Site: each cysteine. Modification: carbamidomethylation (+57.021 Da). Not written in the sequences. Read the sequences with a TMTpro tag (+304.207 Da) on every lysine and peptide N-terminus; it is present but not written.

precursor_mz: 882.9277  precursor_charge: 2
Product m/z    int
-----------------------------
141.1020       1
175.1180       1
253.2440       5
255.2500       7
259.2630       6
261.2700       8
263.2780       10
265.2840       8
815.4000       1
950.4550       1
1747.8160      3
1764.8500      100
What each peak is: y1+ 175.12 | y7+ 815.40 | b5+ 950.46 | p+ 1764.85
Rank 1: LEDCQPATENQR
Certainty: 60%

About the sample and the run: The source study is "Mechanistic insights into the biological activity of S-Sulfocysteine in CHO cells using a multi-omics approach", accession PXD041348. This sample is of Cricetulus griseus origin. Cell pellets lysed in RIPA, reduced/alkylated, on-bead trypsin digestion (KingFisher), TMTpro 16plex labeling, mixed, high-pH reversed-phase fractionation; nanoLC on Aurora C18 column with timsTOF Pro in DDA-PASEF positive mode. The sample: run type: fraction series; strain: CHO-K1 GS; material: cells; extract: tryptic peptides, high pH reversed-phase fraction; fraction: fraction 1. Enzyme used for proteolysis: trypsin. Recorded on timsTOF Pro.